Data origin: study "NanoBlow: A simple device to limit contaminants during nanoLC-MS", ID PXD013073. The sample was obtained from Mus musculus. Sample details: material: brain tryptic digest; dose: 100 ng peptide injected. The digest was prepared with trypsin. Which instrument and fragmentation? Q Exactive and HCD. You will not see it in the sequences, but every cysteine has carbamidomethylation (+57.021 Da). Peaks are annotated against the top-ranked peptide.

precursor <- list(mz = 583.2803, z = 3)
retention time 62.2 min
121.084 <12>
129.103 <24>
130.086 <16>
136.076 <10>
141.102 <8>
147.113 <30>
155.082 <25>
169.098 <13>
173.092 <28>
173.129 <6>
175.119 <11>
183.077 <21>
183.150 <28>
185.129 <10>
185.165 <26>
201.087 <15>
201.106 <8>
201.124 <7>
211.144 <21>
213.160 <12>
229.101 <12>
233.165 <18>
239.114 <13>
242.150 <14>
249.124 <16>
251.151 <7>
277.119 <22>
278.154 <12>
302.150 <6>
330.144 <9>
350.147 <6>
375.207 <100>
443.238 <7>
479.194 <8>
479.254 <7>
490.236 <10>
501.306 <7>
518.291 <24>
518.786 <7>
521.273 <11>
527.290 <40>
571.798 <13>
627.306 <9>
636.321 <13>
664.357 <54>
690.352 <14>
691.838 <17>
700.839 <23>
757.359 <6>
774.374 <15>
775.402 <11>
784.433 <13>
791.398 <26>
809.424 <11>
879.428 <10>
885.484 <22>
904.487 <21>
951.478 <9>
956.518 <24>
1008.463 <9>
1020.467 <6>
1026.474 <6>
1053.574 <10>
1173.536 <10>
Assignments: 147.113: y1; 278.154: y2; 375.207: y3; 490.236: y4; 690.352: y6; 791.398: y7; 904.487: y8; 521.273: y9^2; 571.798: y10^2; 636.321: y11^2; 700.839: y12^2; 774.374: y13^2; 201.087: b2; 129.103: y1-H2O; 130.086: y1-NH3; 691.838: y12-H2O^2; 183.077: b2-H2O; 330.144: b3-H2O; 173.092: a2
Candidates:
1. EAFEETHLTSLDPMK (confident)
Mods: none
Chemical formula: C76H118N18O27S
Cleavages seen: 12 of 14
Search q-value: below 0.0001
Source protein: Pyridoxine-5'-phosphate oxidase (Pnpo, Q91XF0)
Residues: 46-60
Organism: Mus musculus
Measured neutral mass: 1746.819 Da